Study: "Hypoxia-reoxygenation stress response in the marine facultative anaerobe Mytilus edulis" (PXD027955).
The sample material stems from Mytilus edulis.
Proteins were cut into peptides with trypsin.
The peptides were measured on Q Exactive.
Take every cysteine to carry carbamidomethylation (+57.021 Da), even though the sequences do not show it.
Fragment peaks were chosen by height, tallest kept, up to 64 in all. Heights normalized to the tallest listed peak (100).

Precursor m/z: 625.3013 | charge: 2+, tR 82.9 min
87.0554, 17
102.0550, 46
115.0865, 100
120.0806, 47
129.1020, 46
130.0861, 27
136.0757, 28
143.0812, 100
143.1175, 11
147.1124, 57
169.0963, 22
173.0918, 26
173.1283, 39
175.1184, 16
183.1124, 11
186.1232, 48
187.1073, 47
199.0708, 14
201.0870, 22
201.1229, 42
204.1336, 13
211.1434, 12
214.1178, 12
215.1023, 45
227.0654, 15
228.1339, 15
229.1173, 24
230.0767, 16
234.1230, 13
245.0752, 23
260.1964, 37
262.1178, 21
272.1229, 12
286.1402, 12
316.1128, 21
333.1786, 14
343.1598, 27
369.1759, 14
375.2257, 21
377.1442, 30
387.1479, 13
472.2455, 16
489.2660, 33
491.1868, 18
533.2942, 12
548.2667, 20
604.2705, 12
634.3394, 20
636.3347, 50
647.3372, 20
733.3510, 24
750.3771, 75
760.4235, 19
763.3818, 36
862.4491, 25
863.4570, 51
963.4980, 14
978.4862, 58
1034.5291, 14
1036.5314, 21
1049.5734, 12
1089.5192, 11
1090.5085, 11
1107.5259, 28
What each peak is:
Imm-N 87.06
Imm-E 102.06
a2+ 115.09
Imm-F 120.08
y1-H2O+ 129.10
y1-NH3+ 130.09
b2+ 143.08
y1+ 147.11
int AE-CO 173.09
int AE 201.09
int DL-CO 201.12
int ED-H2O 227.07
int LN 228.13
int DL 229.12
int ND 230.08
int NF-CO 234.12
int ED 245.08
y2+ 260.20
int NF 262.12
b3+ 272.12
int AED 316.11
int DLN 343.16
y3+ 375.23
int FND 377.14
b4+ 387.15
y4+ 489.27
int NFND 491.19
y5+ 636.33
y6-NH3+ 733.35
y6+ 750.38
y7+ 863.46
y8+ 978.49
y9-H2O+ 1089.52
y9-NH3+ 1090.51
y9+ 1107.53
Proposed sequence: AAEDLNFNDLK
ID confidence: probable
Formula: C54H84N14O20
Theoretical neutral mass: 1248.5986 Da
Precursor mass error: -8.5 ppm
Intensity explained: 66%
Backbone bonds with an ion: 9 of 10
Precursor neutral mass: 1248.588 Da
Order not fixed by the main ion series: none